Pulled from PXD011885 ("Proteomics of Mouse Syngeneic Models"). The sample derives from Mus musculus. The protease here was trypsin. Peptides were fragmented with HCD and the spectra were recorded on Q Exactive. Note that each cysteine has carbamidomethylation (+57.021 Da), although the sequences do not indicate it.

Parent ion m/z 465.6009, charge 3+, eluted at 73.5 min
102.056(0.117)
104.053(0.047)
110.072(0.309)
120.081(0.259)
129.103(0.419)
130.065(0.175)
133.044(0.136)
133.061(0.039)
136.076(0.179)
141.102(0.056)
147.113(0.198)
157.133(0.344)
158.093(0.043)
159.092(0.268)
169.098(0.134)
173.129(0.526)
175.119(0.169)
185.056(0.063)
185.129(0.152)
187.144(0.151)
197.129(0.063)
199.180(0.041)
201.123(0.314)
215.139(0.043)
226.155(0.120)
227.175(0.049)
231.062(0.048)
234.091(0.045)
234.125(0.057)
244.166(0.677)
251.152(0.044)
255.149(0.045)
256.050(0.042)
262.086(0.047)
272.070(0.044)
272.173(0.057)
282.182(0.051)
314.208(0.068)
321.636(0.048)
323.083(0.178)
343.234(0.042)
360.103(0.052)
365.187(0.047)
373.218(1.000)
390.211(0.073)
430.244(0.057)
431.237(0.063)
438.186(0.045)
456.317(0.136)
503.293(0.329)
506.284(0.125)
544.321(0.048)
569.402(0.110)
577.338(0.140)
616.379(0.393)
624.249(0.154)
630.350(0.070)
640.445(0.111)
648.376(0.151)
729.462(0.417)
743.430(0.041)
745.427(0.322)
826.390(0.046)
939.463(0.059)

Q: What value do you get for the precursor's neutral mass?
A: The neutral mass is 1393.781 Da, from (m/z − 1.00728) × 3.

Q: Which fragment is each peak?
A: {"147.113": "y1", "244.166": "y2", "343.234": "y3", "456.317": "y4", "569.402": "y5", "640.445": "y6", "262.086": "b2", "321.636": "b6(2+)", "826.390": "b8", "939.463": "b9", "129.103": "y1-H2O", "226.155": "y2-H2O", "624.249": "b6-H2O", "133.044": "a1", "234.091": "a2", "110.072": "imm. H"}

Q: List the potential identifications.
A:
* CTTAAHLALLVPK | 0.99

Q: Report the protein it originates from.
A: Solute carrier family 12 member 4 (Slc12a4, Q9JIS8), residues 817 to 829.

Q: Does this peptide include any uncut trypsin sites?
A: Count: 0.

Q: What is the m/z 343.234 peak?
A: The signal at m/z 343.234 corresponds to y3, namely the last 3 residues (VPK), charge 1+.

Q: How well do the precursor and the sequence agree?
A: Taking 465.5990 as the calculated m/z, the error equals +4.1 ppm.